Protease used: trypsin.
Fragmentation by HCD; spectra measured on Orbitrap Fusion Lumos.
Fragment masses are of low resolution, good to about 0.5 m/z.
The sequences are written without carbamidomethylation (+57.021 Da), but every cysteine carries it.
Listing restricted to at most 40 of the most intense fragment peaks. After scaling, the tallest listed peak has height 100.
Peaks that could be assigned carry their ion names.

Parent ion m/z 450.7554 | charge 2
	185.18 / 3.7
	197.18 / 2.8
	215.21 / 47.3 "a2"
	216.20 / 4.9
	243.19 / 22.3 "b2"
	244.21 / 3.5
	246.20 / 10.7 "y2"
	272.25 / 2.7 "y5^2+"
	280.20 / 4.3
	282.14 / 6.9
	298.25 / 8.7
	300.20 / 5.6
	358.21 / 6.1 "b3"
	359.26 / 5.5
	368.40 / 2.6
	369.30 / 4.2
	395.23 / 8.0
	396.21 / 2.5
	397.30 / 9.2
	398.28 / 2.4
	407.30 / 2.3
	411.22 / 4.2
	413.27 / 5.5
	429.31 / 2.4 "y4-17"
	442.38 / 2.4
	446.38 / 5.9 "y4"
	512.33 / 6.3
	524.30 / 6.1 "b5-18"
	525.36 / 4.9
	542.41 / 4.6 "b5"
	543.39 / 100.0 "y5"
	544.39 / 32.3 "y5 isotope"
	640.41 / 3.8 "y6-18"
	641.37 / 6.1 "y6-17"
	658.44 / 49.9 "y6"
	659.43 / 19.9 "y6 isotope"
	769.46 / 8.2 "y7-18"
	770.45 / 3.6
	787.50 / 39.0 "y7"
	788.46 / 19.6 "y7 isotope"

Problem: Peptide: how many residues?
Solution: Peptide length = 8 residues.

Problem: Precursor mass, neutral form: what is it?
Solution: A neutral mass of 899.496 Da follows from (m/z − 1.00728) × 2.

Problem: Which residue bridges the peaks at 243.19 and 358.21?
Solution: Peak-to-peak difference 115.02; matches aspartate (D), residue mass 115.03.

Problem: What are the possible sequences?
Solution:
  LEDPSIVK (99%)

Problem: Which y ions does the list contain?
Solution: y2, y4, y5, y6 and y7.